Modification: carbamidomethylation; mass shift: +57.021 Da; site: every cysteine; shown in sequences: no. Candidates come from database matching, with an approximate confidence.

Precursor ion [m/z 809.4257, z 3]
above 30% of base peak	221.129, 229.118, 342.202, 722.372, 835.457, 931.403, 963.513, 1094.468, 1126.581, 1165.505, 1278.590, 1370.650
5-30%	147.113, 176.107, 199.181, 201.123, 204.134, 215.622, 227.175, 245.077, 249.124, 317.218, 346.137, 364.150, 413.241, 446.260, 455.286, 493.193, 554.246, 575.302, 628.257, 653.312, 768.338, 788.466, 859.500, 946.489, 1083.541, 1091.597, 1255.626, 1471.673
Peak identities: y8 (788.47), y9 (859.50), b23++ (1126.58)
Proposed sequence: HQATLELTESGVEATAASVVSVAR, probability 0.55; another sequence or form, probability 0.45
Apparently also in the isolation window: DLLIAYYDVDYEK/2 at m/z 810.40, with y1 (147.11), b2 (229.12), b3 (342.20), b4 (455.29), y4 (554.25), y5 (653.31), y6 (768.34), y7 (931.40), y8 (1094.47), y9 (1165.51), y10 (1278.59)

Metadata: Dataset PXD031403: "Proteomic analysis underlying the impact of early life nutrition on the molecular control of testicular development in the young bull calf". Sample from Bos taurus. Recorded for this sample: material: testes parenchyma. The digest was prepared with trypsin. Note that the data were acquired on Q Exactive with HCD fragmentation.